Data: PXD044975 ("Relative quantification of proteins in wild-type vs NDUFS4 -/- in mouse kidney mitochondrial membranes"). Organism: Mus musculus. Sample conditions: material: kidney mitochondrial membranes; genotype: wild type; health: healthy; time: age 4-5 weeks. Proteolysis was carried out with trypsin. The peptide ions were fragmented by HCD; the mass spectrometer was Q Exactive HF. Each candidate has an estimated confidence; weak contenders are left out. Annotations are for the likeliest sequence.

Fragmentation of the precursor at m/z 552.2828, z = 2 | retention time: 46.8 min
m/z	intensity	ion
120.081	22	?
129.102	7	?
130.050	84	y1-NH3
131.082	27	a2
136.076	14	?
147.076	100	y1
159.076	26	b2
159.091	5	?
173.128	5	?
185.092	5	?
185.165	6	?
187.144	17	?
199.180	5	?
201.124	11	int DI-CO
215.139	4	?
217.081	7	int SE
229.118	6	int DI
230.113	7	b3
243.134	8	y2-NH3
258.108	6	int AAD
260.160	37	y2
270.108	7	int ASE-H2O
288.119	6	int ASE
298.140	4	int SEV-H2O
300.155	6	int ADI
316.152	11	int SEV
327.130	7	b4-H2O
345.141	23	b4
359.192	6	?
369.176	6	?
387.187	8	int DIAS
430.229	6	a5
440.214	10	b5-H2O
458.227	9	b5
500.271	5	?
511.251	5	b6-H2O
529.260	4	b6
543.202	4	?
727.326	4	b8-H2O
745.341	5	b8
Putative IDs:
1. SAADIASEVLQ: very strong
Modifications: none
Intensity explained: 80%
Source protein: UDP-glucuronosyltransferase 1A7 (Ugt1a7, Q6ZQM8)
Measured neutral mass: 1102.551 Da
Peptide ends: one end was not made by the enzyme
Residues the ladder does not order: S1-A2, S7-E8